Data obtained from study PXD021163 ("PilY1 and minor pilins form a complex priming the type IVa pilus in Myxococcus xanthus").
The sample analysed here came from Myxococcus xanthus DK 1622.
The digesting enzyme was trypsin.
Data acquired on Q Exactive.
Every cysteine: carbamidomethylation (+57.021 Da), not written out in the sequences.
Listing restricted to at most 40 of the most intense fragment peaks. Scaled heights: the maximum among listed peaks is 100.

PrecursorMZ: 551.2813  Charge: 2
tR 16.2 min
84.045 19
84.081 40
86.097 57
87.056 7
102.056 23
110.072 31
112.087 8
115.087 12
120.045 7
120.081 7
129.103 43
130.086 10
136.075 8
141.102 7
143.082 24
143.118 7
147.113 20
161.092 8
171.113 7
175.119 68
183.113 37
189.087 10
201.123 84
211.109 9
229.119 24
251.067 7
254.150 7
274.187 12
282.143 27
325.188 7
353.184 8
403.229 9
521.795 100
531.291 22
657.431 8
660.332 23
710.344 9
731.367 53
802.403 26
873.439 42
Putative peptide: EVAAAEQEVR
P(correct): 0.99
Modifications: none | Chemical formula: C45H76N14O18 | Theoretical neutral mass: 1100.5462 Da | Intensity explained: 54% | Bond coverage: 8 of 9 | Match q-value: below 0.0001 | Protein: Uncharacterized protein (MXAN_4413, Q1D439) | Species: Myxococcus xanthus
Annotation: 175.119 (y1 +R), 274.187 (y2 +V), 403.229 (y3 +E), 531.291 (y4 +Q), 660.332 (y5 +E), 731.367 (y6 +A), 802.403 (y7 +A), 873.439 (y8 +A), 229.119 (b2 +EV), 211.109 (b2-H2O), 282.143 (b3-H2O), 353.184 (b4-H2O), 102.056 (a1), 201.123 (a2), 115.087 (int AA-CO), 143.082 (int AA), 143.118 (int VA-CO), 171.113 (int VA), 84.045 (immonium E-H2O), 112.087 (immonium R-NH3)